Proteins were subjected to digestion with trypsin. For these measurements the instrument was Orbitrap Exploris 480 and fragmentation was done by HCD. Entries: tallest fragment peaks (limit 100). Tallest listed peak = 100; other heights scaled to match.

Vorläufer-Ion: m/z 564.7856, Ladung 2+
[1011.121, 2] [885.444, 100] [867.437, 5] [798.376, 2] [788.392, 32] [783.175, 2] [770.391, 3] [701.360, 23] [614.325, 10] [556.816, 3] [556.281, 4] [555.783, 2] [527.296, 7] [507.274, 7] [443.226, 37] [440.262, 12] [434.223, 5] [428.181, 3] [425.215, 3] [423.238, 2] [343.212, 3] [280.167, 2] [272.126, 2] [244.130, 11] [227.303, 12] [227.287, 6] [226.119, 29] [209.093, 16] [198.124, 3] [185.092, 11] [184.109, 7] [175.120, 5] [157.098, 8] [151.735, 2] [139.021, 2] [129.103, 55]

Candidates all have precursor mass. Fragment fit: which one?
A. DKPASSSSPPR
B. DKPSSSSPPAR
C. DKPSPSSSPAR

B
Series b and y, matched ions: 6 for A, 11 for B and 8 for C.

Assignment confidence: almost certain, 99%
Peak labels: y9+ (885.444) | y9++ (443.226) | y8+ (788.392) | b2-H2O+ (226.119) | y7+ (701.360) | y4+ (440.262) | b2+ (244.130) | PS internal (185.092) | y6+ (614.325) | PS-CO internal (157.098) | y5+ (527.296) | y10++ (507.274) | y9-H2O+ (867.437) | y9-H2O++ (434.223) | y1+ (175.120) | y3+ (343.212) | precursor-H2O++ (555.783) | y4-NH3+ (423.238) | PSS internal (272.126)